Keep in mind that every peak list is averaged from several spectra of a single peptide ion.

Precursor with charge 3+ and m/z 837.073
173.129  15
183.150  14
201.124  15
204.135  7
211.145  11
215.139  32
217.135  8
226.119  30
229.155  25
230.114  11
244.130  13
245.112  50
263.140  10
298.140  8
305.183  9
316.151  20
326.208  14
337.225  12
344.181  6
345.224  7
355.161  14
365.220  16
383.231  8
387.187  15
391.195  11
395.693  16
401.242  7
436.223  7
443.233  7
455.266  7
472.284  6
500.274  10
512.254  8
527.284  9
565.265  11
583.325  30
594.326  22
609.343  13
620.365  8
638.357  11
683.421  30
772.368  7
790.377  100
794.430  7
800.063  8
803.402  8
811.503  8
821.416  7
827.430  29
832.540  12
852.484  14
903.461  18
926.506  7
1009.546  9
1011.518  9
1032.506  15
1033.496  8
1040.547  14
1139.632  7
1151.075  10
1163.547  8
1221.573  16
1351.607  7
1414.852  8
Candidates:
* LSDIAPTM(+15.99)LSLMGMEIPQEMTGK [65%]
* LSDIAPTMLSLM(+15.99)GMEIPQEMTGK [25%]
Too few site-determining ions to place the modification firmly.
Source protein: 2,3-bisphosphoglycerate-independent phosphoglycerate mutase (gpmI, P37689)
Location: 486-508
Assigned peaks, taking the likeliest candidate:
173.129  15 a2
183.150  14 unassigned
201.124  15 b2
204.135  7 y2
211.145  11 unassigned
215.139  32 unassigned
217.135  8 unassigned
226.119  30 unassigned
229.155  25 unassigned
230.114  11 unassigned
244.130  13 unassigned
245.112  50 unassigned
263.140  10 unassigned
298.140  8 b3-18
305.183  9 y3
316.151  20 b3
326.208  14 unassigned
337.225  12 unassigned
344.181  6 unassigned
345.224  7 unassigned
355.161  14 int. PQE
365.220  16 unassigned
383.231  8 int. IAPT
387.187  15 int. SDIA
391.195  11 unassigned
395.693  16 y7(2+)
401.242  7 unassigned
436.223  7 y4
443.233  7 y8-18(2+)
455.266  7 unassigned
472.284  6 a5
500.274  10 b5
512.254  8 unassigned
527.284  9 unassigned
565.265  11 y5
583.325  30 unassigned
594.326  22 unassigned
609.343  13 unassigned
620.365  8 unassigned
638.357  11 unassigned
683.421  30 unassigned
772.368  7 y7-18
790.377  100 y7
794.430  7 unassigned
800.063  8 unassigned
803.402  8 unassigned
811.503  8 unassigned
821.416  7 unassigned
827.430  29 unassigned
832.540  12 unassigned
852.484  14 unassigned
903.461  18 y8
926.506  7 unassigned
1009.546  9 unassigned
1011.518  9 unassigned
1032.506  15 y9
1033.496  8 y9 isotope
1040.547  14 unassigned
1139.632  7 unassigned
1151.075  10 unassigned
1163.547  8 y10
1221.573  16 unassigned
1351.607  7 y12
1414.852  8 unassigned

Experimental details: The sample was prepared from Escherichia coli. How were the ions fragmented? By HCD.